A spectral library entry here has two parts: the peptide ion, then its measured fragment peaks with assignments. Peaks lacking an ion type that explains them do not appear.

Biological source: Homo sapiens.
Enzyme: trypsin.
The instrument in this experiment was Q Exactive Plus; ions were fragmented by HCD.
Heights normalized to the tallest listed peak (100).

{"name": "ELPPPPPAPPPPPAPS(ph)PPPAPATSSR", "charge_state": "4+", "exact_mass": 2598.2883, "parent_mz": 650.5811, "Mz": [102.056, 175.119, 215.140, 243.133, 244.140, 266.150, 309.664, 363.202, 442.235, 450.232, 460.256, 490.763, 521.271, 557.308, 618.321, 689.359, 706.373, 754.892, 786.414, 803.421, 883.464, 980.521], "ab": [8, 13, 23, 7, 7, 23, 14, 45, 21, 8, 27, 11, 11, 100, 35, 8, 17, 8, 35, 7, 38, 17], "ion": ["a1", "y1", "a2", "b2", "y2-H2O", "int(PPA)", "y6++", "int(PPPA)", "y9++", "y4", "int(PPPPA)", "y10++", "y5", "int(PPPPPA)", "y6", "y7", "y15-H3PO4++", "y16-H3PO4++", "y8", "y17-H3PO4++", "y9", "y10"]}
Confidence: 0.98

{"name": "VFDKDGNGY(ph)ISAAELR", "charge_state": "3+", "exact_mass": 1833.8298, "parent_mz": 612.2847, "Mz": [102.056, 120.081, 131.082, 136.076, 158.093, 159.077, 175.119, 201.086, 216.042, 219.150, 244.131, 247.144, 271.177, 288.203, 301.058, 359.156, 417.245, 488.283, 529.702, 559.321, 646.352, 737.342, 759.435, 794.848, 816.357, 833.385, 859.885, 868.389, 1002.466, 1076.401, 1213.520], "ab": [9, 74, 3, 14, 5, 5, 33, 4, 54, 46, 5, 12, 6, 50, 6, 4, 12, 33, 4, 36, 100, 6, 31, 10, 5, 10, 3, 14, 3, 11, 4], "ion": ["imm(E)", "imm(F)", "int(SA-CO)", "imm(Y)", "y1-NH3", "int(SA)", "y1", "int(AE)", "imm(Y(ph))", "a2", "int(DK)", "b2", "y2-NH3", "y2", "int(GY(ph))", "int(DKD)", "y3", "y4", "b9-H2O++", "y5", "y6", "y13++", "y7", "y14++", "b8-NH3", "b8", "y15-NH3++", "y15++", "y8", "b9", "y11-NH3"]}
Confidence: 0.99